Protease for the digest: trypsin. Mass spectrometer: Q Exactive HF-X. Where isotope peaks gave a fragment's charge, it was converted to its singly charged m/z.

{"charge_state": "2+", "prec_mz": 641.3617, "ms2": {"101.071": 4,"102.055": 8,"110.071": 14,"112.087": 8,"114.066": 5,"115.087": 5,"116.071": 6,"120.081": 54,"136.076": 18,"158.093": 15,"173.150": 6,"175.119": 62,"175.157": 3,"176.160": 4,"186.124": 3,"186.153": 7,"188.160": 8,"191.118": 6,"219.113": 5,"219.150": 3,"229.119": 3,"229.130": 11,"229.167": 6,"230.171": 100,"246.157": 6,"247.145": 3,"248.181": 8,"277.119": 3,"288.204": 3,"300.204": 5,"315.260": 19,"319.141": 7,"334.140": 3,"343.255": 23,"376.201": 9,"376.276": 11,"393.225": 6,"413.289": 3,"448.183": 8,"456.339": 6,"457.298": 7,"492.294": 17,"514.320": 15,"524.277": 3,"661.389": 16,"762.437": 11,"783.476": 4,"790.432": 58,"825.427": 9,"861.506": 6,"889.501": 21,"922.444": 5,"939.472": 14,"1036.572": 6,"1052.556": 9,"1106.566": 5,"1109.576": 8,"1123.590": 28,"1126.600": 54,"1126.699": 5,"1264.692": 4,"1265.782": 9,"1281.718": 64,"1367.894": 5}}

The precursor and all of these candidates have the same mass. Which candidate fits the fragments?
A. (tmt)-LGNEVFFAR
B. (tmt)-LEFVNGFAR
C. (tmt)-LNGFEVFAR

Answer: C
Count of matched b and y ions: 8 for A, 7 for B and 13 for C.

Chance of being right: 99%
Fragment matches:
230.171 → whole tag
1281.718 → p
175.119 → y1
790.432 → b5
120.081 → immonium F
343.255 → b1
889.501 → b6
315.260 → a1
492.294 → y4
661.389 → b4
158.093 → y1-17
514.320 → b3
939.472 → y8
229.130 → y2-17
762.437 → a5
376.201 → y3-17
825.427 → y7
448.183 → internal NGFE
102.055 → immonium E
112.087 → immonium R-17
319.141 → internal NGF
457.298 → b2
246.157 → y2
393.225 → y3
1036.572 → b7
861.506 → a6
191.118 → internal FA-28
922.444 → y8-17
219.113 → internal FA
219.150 → internal VF-28
247.145 → internal VF
277.119 → internal FE
334.140 → internal GFE
229.119 → internal EV